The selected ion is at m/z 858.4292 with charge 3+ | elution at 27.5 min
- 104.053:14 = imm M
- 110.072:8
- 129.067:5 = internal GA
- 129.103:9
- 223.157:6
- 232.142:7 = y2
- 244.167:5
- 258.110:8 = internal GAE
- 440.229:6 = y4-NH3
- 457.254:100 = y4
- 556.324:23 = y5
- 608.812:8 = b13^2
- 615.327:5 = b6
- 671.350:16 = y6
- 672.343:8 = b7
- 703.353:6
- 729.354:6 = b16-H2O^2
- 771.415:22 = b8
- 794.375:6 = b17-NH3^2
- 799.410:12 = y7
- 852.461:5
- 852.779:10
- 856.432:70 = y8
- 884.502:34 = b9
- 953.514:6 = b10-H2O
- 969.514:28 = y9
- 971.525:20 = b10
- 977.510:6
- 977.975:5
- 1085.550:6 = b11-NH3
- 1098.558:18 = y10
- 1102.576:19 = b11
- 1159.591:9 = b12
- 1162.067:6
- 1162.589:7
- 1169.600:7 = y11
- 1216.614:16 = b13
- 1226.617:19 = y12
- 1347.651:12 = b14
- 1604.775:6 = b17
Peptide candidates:
1. SASRVNGVISMGGMGAELGQDVPQGR (0.99)
Chemical formula: C104H177N35O37S2
Mass error: +6.7 ppm
Bond coverage: 18 of 25
Protein: Arginine biosynthesis bifunctional protein ArgJ (argJ, A0A8S0XAR5)
Observed mass: 2572.266 Da

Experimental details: The sample material stems from Acididesulfobacillus acetoxydans. Sample details: strain: DSM 29876; material: cells; medium: anoxic basal medium with glycerol and yeast extract; time: mid-exponential phase; treatment: sulfate as electron acceptor (20 mM sulfate). The digestion used trypsin. Instrument: Orbitrap Exploris 480; fragmentation: HCD.